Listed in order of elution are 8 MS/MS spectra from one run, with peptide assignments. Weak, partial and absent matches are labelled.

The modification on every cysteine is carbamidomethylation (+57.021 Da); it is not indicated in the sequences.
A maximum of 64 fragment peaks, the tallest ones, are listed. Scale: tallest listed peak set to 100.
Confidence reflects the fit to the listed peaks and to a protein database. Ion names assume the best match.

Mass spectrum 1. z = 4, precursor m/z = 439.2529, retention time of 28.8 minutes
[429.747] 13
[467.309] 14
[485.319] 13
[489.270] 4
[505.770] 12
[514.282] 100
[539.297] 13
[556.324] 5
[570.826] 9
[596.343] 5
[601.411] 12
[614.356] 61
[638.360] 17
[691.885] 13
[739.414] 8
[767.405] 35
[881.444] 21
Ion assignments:
489.270: y(4)+
514.282: y(9)++
570.826: y(10)++ +I
691.885: y(12)++ +LE
556.324: y(15)+++ +GVK
614.356: b(6)+
505.770: y(9)-NH3++
596.343: b(6)-H2O+
539.297: int PDRAV
First choice: SGVKLEIPDRAVVENK
Confidence: 0.90
Also possible: none found
Explained intensity: 63% | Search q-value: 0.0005 | Observed mass: 1752.982 Da

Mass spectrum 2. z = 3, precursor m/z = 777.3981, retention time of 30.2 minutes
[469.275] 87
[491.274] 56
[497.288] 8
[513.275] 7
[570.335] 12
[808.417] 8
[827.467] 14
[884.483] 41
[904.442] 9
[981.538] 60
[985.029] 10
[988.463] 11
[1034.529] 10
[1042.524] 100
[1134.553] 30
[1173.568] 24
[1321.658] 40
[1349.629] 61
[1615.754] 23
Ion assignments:
469.275: y(4)+
570.335: y(5)+ +T
827.467: y(8)+ +GSL
884.483: y(9)+ +G
981.538: y(10)+ +P
491.274: y(10)++
1042.524: y(20)++
1134.553: b(10)+
1349.629: b(12)+ +QS
988.463: b(9)-NH3+
First choice: VFDTTLRDGEQSPGGSLTPPQK
Confidence: 0.90
Also possible: none found
Explained intensity: 77% | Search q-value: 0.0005 | Observed mass: 2329.172 Da

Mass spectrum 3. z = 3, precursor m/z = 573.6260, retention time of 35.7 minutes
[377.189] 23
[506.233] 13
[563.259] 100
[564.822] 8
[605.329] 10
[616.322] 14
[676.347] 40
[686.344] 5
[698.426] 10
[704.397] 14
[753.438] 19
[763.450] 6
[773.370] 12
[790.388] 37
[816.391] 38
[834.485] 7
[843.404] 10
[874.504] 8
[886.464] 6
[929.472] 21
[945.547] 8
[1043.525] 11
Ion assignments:
377.189: y(3)+ +MAR
506.233: y(4)+ +E
563.259: y(5)+ +G
676.347: y(6)+ +L
790.388: y(7)+ +N
816.391: b(7)+
929.472: b(8)+ +L
1043.525: b(9)+ +N
773.370: y(7)-NH3+
686.344: y(12)-H2O++
First choice: SLEKGWDLNLGEMAR
Confidence: 0.90
Also possible: none found
Explained intensity: 71% | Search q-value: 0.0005 | Observed mass: 1717.856 Da

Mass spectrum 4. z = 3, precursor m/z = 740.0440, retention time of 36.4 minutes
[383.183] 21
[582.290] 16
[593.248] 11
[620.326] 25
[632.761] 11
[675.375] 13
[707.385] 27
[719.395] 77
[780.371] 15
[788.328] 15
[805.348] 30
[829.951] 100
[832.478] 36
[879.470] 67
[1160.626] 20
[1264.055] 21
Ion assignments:
620.326: y(6)+
719.395: y(7)+ +V
832.478: y(8)+ +I
1160.626: y(11)+ +EAQ
707.385: y(14)++ +PGV
805.348: b(9)+
788.328: b(9)-NH3+
582.290: int PGVEAQ
First choice: NSGSAGM[+15.9949]LAPGVEAQIVSVETGK
Confidence: 0.60
Also possible: none found
Observed mass: 2217.110 Da

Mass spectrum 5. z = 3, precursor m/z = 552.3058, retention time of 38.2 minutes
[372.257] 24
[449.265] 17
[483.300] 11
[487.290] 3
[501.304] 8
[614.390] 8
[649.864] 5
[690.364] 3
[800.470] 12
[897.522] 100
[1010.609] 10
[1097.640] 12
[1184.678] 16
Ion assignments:
501.304: y(4)+
614.390: y(5)+ +I
800.470: y(6)+ +W
897.522: y(7)+ +P
449.265: y(7)++
1010.609: y(8)+ +L
1097.640: y(9)+ +S
1184.678: y(10)+ +S
649.864: y(11)++ +N
First choice: GWLNSSLPWIEPKK
Confidence: 0.99
Also possible: none found
Explained intensity: 82% | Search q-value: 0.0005 | Observed mass: 1653.896 Da

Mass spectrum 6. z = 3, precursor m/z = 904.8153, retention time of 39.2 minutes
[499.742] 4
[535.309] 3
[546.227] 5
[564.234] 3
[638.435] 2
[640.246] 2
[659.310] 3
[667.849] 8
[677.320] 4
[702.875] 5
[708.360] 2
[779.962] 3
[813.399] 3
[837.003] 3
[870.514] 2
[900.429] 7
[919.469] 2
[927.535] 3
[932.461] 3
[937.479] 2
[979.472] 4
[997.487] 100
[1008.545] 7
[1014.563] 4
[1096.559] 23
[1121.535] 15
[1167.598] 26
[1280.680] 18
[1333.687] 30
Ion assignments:
535.309: y(5)+
813.399: y(7)+ +YD
900.429: y(8)+ +S
997.487: y(9)+ +P
1096.559: y(10)+ +V
1167.598: y(11)+ +A
1280.680: y(12)+ +L
638.435: b(6)+
870.514: b(8)+ +TM
927.535: b(9)+ +G
1014.563: b(10)+ +S
1333.687: b(13)+ +FGD
979.472: y(9)-H2O+
708.360: b(14)-NH3++
564.234: int PSYDT
677.320: int PSYDTI
First choice: VISKPLTMGSFGDVLAVPSYDTISSK
Confidence: 0.90
Also possible: none found
Explained intensity: 79% | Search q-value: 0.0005 | Observed mass: 2711.424 Da

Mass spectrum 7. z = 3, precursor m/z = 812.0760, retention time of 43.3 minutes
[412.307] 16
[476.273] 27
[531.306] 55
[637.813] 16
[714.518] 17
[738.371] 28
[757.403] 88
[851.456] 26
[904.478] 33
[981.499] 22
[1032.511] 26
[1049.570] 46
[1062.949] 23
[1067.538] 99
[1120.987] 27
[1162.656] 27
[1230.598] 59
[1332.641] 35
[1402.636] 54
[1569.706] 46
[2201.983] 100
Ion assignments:
476.273: y(4)+
738.371: y(6)+ +FD
851.456: y(7)+ +L
1067.538: y(9)+ +SE
1230.598: y(10)+ +Y
531.306: b(4)+
757.403: b(6)+ +PE
904.478: b(7)+ +F
First choice: NRIFPEFQATYSELFDSLEK
Confidence: 0.90
Also possible: none found
Explained intensity: 48% | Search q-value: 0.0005 | Observed mass: 2433.206 Da

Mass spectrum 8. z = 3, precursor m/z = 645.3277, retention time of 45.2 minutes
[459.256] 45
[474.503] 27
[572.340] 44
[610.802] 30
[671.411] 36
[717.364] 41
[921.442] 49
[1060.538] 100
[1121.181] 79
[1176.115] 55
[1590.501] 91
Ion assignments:
459.256: y(4)+
572.340: y(5)+ +L
671.411: y(6)+ +V
1060.538: y(9)+ +MEE
First choice: GGPISVAEYMEEVLTNPK
Confidence: 0.60
Also possible: none found
Observed mass: 1932.961 Da

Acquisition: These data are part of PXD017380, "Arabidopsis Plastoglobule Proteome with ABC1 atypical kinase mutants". Sample origin: Arabidopsis thaliana. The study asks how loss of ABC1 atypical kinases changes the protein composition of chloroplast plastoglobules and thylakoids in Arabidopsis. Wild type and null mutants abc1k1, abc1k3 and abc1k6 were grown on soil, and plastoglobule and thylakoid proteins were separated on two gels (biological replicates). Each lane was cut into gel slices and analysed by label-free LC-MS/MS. Conditions of this sample: strain: Col-0; time: 2.5 weeks growth; medium: soil, 16 hour photoperiod. The digesting enzyme was trypsin. Instrument used: Q Exactive.